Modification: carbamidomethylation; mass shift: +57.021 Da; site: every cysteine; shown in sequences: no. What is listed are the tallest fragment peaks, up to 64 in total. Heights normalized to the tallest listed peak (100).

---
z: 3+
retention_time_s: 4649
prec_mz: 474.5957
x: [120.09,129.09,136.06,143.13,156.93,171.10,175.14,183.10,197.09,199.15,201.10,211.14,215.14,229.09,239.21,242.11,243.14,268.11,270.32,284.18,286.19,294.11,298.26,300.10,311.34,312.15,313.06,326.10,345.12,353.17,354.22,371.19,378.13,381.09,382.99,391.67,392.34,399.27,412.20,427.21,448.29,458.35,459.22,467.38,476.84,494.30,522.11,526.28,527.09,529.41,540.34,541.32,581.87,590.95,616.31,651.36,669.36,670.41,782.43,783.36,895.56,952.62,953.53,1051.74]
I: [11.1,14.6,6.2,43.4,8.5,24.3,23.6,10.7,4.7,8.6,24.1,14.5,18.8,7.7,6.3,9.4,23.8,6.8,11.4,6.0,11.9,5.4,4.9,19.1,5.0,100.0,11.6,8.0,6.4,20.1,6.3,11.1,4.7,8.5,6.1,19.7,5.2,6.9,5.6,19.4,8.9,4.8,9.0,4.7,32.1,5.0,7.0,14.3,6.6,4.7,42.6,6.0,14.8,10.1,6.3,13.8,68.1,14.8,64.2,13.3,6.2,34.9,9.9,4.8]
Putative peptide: AGIEVGLLELDHR
Probability correct: 0.99
Competing matches: none in contention
Formula: C62H104N18O20 | Order taken from the database: A1-G2
Annotation:
175.14 y1
312.15 y2
427.21 y3
540.34 y4
669.36 y5
782.43 y6
391.67 y6++
895.56 y7
448.29 y7++
952.62 y8
476.84 y8++
1051.74 y9
526.28 y9++
590.95 y10++
129.09 b2
242.11 b3
371.19 b4
294.11 y2-H2O
651.36 y5-H2O
581.87 y10-H2O++
353.17 b4-H2O
354.22 b4-H2O isotope
541.32 y4 isotope
670.41 y5 isotope
783.36 y6 isotope
953.53 y8 isotope

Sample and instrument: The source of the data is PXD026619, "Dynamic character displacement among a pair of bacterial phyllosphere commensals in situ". Species in the dataset: Rhizobium sp. Leaf68 and Sphingomonas sp. Leaf257. The proteins had been digested by trypsin. Instrument: Orbitrap Fusion, HCD. Fragments were measured at unit resolution, so match them within 0.5 m/z.